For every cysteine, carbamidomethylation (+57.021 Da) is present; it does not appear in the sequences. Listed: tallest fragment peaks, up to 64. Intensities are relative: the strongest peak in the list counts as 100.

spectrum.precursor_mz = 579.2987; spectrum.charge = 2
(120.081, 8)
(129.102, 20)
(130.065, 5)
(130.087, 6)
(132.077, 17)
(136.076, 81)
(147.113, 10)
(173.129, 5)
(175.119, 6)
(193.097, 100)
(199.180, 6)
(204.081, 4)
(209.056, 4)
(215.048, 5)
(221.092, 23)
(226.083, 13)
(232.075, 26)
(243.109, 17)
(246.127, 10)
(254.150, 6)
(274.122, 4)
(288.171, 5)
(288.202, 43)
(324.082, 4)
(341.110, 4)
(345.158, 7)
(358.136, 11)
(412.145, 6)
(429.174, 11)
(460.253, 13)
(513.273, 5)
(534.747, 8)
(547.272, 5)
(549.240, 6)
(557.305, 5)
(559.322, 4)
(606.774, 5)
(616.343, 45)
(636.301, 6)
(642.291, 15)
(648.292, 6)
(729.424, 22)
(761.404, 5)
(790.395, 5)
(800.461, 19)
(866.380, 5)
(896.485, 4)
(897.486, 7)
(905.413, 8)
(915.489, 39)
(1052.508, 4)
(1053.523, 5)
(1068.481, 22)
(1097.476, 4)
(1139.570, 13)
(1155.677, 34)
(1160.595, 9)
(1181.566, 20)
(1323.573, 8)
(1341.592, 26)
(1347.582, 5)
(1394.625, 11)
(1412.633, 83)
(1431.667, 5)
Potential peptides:
1. NQDALGVGDIR	99%
Modified residues: none; Calculated monoisotopic mass: 1156.5836 Da; Precursor mass error: -0.7 ppm; From protein: Testin (NEMVEDRAFT_v1g158093, A7RFY0); Protein's organism: Nematostella vectensis; Measured neutral mass: 1156.583 Da; Order not fixed by the main ion series: N1-Q2, G8-D9
Matched peaks: 175.119 -> y1, 288.202 -> y2, 460.253 -> y4, 559.322 -> y5, 616.343 -> y6, 729.424 -> y7, 800.461 -> y8, 915.489 -> y9, 243.109 -> b2, 358.136 -> b3, 429.174 -> b4, 897.486 -> y9-H2O, 513.273 -> y10-H2O^2, 226.083 -> b2-NH3, 341.110 -> b3-NH3, 412.145 -> b4-NH3

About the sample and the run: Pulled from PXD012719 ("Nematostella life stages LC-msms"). The sample comes from Nematostella vectensis. The enzyme used for digestion was trypsin. Data acquired on Q Exactive. Processing: isotope clusters collapsed and converted to charge 1; other peaks left as measured.